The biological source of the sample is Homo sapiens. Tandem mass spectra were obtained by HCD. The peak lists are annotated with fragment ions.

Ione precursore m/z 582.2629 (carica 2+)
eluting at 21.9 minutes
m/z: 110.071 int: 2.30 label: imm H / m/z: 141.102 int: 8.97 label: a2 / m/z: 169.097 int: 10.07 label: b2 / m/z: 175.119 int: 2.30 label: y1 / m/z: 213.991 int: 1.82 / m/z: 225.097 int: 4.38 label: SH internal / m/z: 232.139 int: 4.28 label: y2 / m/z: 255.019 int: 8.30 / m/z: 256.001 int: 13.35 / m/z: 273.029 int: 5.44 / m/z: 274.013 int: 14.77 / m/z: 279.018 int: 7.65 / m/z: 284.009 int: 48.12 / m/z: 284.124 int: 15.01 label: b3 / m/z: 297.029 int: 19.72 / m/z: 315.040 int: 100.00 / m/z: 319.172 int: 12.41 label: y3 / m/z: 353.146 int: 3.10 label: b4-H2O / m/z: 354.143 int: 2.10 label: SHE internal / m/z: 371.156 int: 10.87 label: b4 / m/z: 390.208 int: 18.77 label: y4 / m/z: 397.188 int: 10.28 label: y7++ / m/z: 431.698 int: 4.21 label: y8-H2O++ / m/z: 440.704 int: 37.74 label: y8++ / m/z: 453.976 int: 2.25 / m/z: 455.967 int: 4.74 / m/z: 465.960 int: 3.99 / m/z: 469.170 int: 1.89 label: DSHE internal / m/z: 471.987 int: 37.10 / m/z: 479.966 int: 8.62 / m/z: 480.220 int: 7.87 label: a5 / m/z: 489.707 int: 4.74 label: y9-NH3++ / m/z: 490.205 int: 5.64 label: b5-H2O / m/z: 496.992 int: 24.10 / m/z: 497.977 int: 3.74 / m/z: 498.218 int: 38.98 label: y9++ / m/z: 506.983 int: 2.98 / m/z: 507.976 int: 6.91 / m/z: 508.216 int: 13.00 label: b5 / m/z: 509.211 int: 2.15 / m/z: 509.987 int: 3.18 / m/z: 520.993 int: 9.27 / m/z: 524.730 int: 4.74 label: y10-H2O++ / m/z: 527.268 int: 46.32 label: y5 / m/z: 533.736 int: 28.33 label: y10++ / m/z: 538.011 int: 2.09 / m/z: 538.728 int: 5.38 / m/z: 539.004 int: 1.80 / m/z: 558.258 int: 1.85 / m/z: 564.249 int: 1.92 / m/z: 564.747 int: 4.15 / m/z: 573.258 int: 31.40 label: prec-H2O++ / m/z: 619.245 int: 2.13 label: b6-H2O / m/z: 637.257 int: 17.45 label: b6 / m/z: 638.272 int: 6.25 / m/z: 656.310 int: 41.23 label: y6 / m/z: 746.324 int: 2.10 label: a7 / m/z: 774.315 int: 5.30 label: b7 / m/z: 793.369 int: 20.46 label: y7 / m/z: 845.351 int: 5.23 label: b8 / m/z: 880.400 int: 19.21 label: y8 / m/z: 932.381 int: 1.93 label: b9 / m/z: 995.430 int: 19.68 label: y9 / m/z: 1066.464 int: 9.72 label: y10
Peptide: PADSHEHASGR
Confidence: almost certain, 99%
Other candidates: none
Chemical formula: C46H70N18O18; Calculated monoisotopic mass: 1162.5115 Da; Mass error: -0.3 ppm; Share of listed intensity explained: 57%; From protein: Patatin-like phospholipase domain-containing protein 2 (PNPLA2, Q96AD5); Species: Homo sapiens; Precursor neutral mass: 1162.511 Da; Stretches of unproven order: none